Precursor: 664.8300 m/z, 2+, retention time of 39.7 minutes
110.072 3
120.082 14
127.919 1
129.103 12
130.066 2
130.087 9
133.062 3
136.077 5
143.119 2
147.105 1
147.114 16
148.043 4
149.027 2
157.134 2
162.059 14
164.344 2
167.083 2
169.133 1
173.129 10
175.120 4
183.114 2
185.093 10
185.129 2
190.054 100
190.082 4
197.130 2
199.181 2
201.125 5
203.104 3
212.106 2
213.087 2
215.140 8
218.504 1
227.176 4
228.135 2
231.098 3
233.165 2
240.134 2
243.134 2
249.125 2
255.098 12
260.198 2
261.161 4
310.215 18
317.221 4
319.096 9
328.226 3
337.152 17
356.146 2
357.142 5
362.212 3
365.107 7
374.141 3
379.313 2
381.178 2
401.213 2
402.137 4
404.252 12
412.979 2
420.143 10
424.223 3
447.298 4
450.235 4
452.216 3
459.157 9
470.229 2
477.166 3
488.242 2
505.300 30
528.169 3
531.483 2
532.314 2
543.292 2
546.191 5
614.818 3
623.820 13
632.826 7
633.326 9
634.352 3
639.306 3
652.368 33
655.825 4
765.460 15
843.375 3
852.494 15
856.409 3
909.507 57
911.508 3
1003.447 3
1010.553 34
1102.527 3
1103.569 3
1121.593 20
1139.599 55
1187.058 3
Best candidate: (+42.01)-M(+15.99)ETGSLFTSGIK (prob. 90%)
PTMs: acetylation on the N-terminus and oxidation on M1 | Molecular formula: C57H93N13O21S | Calculated monoisotopic mass: 1327.6330 Da | Share of listed intensity explained: 73% | Bond coverage: 11 of 11 | Protein: Shugoshin 2 (SGO2, Q562F6) | Organism: Homo sapiens | Measured neutral mass: 1327.645 Da
Peak annotations: 120.082 [immonium F]; 129.103 [y1-H2O]; 130.087 [y1-NH3]; 147.114 [y1]; 162.059 [a1]; 173.129 [int(SL-CO)]; 183.114 [int(SL-H2O)]; 190.054 [b1]; 201.125 [int(SL)]; 203.104 [int(ET-CO)]; 213.087 [int(ET-H2O)]; 231.098 [int(ET)]; 233.165 [int(LF-CO)]; 249.125 [int(FT)]; 255.098 [b2-CH4SO]; 260.198 [y2]; 261.161 [int(LF)]; 317.221 [y3]; 319.096 [b2]; 356.146 [b3-CH4SO]; 362.212 [int(LFT)]; 402.137 [b3-H2O]; 404.252 [y4]; 420.143 [b3]; 459.157 [b4-H2O]; 477.166 [b4]; 505.300 [y5]; 546.191 [b5-H2O]; 632.826 [precursor-CH4SO(2+)]; 633.326 [precursor-CH4SO(2+) 13C]; 634.352 [y6-H2O]; 652.368 [y6]; 655.825 [precursor-H2O(2+)]; 765.460 [y7]; 852.494 [y8]; 909.507 [y9]; 1010.553 [y10]; 1121.593 [y11-H2O]; 1139.599 [y11]

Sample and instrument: The biological material was derived from Homo sapiens. Peptides were fragmented with HCD.